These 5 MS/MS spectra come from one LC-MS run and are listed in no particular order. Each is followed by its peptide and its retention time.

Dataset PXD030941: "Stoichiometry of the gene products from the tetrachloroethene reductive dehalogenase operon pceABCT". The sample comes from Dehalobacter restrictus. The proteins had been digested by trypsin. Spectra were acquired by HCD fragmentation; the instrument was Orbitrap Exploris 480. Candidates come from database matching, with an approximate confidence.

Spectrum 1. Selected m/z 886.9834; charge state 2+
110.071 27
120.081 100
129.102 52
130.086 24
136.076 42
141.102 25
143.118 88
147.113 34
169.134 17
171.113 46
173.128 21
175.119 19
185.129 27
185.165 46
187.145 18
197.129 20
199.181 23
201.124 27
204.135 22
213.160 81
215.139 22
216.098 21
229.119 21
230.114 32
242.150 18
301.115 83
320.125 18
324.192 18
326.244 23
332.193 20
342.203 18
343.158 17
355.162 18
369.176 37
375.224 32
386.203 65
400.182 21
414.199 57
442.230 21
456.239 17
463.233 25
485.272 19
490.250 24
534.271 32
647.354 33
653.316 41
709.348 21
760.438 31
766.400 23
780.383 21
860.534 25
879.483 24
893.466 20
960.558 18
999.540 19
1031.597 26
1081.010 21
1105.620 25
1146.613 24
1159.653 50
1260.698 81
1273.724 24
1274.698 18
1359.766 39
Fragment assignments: y1 (147.11) | y2 (204.14) | y4 (332.19) | y5 (463.23) | y6 (534.27) | y7 (647.35) | y8 (760.44) | y10 (960.56) | y11 (1031.60) | y13 (1159.65) | y14 (1260.70) | y15 (1359.77) | b4 (301.12) | b5 (414.20) | y1-H2O (129.10) | y1-NH3 (130.09) | a5 (386.20) | int. TGA (230.11) | int. VIL (326.24)
Best candidate: AGGDIVTGAATVILAMGAGK
ID confidence: 0.99
Elution time: 75.4 minutes

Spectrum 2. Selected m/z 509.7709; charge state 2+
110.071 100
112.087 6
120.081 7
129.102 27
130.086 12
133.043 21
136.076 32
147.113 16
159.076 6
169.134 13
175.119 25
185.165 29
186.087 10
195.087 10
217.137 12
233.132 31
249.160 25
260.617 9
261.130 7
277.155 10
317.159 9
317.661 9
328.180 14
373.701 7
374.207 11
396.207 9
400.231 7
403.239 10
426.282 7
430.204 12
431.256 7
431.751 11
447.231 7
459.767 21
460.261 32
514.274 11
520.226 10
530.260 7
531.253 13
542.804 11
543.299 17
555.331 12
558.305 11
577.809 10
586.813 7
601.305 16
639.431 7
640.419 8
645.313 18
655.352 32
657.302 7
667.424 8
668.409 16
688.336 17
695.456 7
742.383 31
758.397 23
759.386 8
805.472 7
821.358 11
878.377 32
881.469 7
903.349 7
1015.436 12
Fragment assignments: y1 (175.12) | y3 (400.23) | y5 (558.31) | y6 (655.35) | y6^2 (328.18) | y7 (742.38) | b2 (277.16) | b6-H2O (601.31) | a2 (249.16) | immonium R-NH3 (112.09) | immonium Y (136.08)
Best candidate: LYSPGTPQR
ID confidence: 0.99
Elution time: 41.0 minutes

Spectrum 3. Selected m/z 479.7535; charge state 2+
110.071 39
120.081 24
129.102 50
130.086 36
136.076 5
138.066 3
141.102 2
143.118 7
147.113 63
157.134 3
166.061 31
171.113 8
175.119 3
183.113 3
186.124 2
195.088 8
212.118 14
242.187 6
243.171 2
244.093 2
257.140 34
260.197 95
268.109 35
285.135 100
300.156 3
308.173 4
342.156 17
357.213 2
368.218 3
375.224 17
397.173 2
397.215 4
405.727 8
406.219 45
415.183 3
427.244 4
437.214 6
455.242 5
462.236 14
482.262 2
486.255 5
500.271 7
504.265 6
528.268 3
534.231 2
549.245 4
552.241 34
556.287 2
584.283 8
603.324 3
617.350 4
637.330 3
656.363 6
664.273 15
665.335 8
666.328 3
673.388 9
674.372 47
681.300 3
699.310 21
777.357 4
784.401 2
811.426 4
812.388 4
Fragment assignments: y1 (147.11) | y2 (260.20) | y3 (375.22) | y4 (504.27) | y5 (617.35) | y6 (674.37) | y7 (811.43) | y7^2 (406.22) | b2 (285.14) | b3 (342.16) | b4 (455.24) | b5 (584.28) | b6 (699.31) | b7 (812.39) | y1-H2O (129.10) | y1-NH3 (130.09) | y2-H2O (242.19) | y2-NH3 (243.17) | y3-H2O (357.21) | y4-H2O (486.26) | y6-H2O (656.36) | y7-H2O^2 (397.22) | b6-H2O (681.30) | a2 (257.14) | a4 (427.24) | a5 (556.29) | a7 (784.40) | int. GL-CO (143.12) | int. GL (171.11) | int. HG (195.09) | int. GLE (300.16) | int. HGL (308.17) | int. GLEN[Deamidated] (415.18) | int. HGLE (437.21) | immonium H (110.07) | immonium F (120.08)
Best candidate: FHGLEN[Deamidated]LK
ID confidence: 0.99
Elution time: 48.6 minutes

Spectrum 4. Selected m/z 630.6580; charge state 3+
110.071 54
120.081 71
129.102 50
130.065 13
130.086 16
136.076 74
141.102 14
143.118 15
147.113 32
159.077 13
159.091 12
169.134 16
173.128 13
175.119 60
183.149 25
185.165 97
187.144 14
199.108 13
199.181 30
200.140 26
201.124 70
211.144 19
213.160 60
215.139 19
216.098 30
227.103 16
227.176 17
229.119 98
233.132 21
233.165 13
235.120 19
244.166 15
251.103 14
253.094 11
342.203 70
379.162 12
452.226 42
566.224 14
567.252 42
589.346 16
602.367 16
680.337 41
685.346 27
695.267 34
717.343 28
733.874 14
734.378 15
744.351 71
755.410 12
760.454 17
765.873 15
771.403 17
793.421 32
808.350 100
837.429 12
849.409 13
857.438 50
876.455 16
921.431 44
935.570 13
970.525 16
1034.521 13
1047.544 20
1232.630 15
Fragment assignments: y1 (175.12) | y3 (452.23) | y4 (567.25) | y5 (680.34) | y6 (793.42) | y11^2 (717.34) | y12^2 (765.87) | b2 (213.16) | b7 (837.43) | y7-CH4SO (876.46) | y10-CH4SO (1232.63) | y11-CH4SO^2 (685.35) | y12-CH4SO^2 (733.87) | a2 (185.17) | int. ILD (342.20) | immonium H (110.07) | immonium F (120.08) | immonium Y (136.08) | y12-CH4SO^2+i (734.38)
Best candidate: VLFPHDQLM[Oxidation]ILDYNR
ID confidence: 0.99
Elution time: 64.4 minutes

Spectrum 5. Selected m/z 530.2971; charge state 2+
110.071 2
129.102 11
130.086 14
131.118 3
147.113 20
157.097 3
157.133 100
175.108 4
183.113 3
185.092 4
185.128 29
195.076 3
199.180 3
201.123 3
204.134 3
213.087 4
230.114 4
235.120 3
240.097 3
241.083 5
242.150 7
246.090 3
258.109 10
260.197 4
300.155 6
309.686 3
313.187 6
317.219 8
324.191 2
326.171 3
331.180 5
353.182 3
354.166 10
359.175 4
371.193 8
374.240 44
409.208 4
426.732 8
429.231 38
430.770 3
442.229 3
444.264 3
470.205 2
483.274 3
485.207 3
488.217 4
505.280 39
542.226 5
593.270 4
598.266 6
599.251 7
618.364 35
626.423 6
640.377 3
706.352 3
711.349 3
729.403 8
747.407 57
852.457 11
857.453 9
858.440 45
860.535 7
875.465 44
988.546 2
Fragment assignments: y1 (147.11) | y2 (260.20) | y3 (317.22) | y4 (374.24) | y5 (505.28) | y6 (618.36) | y6^2 (309.69) | y7 (747.41) | y8 (875.47) | y9 (988.55) | b2 (185.13) | b3 (313.19) | b4 (442.23) | y1-H2O (129.10) | y1-NH3 (130.09) | y7-H2O (729.40) | y8-H2O (857.45) | y8-NH3 (858.44) | y8-H2O^2 (429.23) | a2 (157.13) | int. QE-CO (230.11) | int. QE-H2O (240.10) | int. LQ (242.15) | int. MGG (246.09) | int. QE (258.11) | int. LQE-H2O (353.18) | int. LMGG (359.18) | int. LQE (371.19)
Best candidate: ALQELMGGIK
ID confidence: 0.99
Elution time: 58.1 minutes